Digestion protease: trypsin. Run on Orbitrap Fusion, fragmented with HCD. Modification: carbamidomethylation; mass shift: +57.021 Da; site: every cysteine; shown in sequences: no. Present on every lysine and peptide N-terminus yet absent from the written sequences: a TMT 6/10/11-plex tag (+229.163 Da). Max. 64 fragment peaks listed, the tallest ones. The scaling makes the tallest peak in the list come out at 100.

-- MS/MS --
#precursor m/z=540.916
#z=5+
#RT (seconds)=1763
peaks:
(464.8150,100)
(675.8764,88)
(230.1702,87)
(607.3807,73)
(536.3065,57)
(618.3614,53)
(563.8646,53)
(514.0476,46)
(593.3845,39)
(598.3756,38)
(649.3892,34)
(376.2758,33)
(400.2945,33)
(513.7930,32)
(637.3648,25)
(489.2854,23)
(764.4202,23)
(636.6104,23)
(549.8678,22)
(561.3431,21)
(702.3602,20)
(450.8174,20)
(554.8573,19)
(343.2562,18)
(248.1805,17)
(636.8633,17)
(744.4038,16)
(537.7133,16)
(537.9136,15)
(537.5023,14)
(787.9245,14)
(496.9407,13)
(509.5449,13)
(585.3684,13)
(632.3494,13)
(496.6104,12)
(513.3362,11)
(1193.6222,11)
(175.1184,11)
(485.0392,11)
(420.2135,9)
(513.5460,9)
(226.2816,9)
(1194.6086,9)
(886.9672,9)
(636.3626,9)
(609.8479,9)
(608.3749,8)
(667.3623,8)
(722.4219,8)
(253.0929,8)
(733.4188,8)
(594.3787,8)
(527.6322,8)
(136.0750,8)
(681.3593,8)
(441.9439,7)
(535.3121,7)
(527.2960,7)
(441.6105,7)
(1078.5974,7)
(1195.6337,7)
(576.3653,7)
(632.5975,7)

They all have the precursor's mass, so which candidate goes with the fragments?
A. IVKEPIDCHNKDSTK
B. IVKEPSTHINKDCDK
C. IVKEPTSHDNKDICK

Select C (IVKEPTSHDNKDICK).

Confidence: secure, 99%
Fragment matches: 230.1702 = cleaved tag | 253.0929 = HD internal | 343.2562 = b1 | 376.2758 = y1 | 400.2945 = b3(2+) | 464.8150 = b4(2+) | 489.2854 = b9(3+) | 496.6104 = y8(3+) | 496.9407 = y8(3+)+i | 513.3362 = b5(2+) | 527.2960 = b10(3+) | 527.6322 = b10(3+)+i | 536.3065 = y2 | 554.8573 = b6-H2O(2+) | 561.3431 = y5(2+) | 563.8646 = b6(2+) | 598.3756 = b7-H2O(2+) | 607.3807 = b7(2+) | 609.8479 = y6-NH3(2+) | 618.3614 = y6(2+) | 649.3892 = y3 | 667.3623 = y7-NH3(2+) | 675.8764 = y7(2+) | 702.3602 = DNKD internal | 722.4219 = b13(3+) | 733.4188 = b9(2+) | 744.4038 = y8(2+) | 764.4202 = y4 | 787.9245 = y9(2+) | 886.9672 = y11(2+)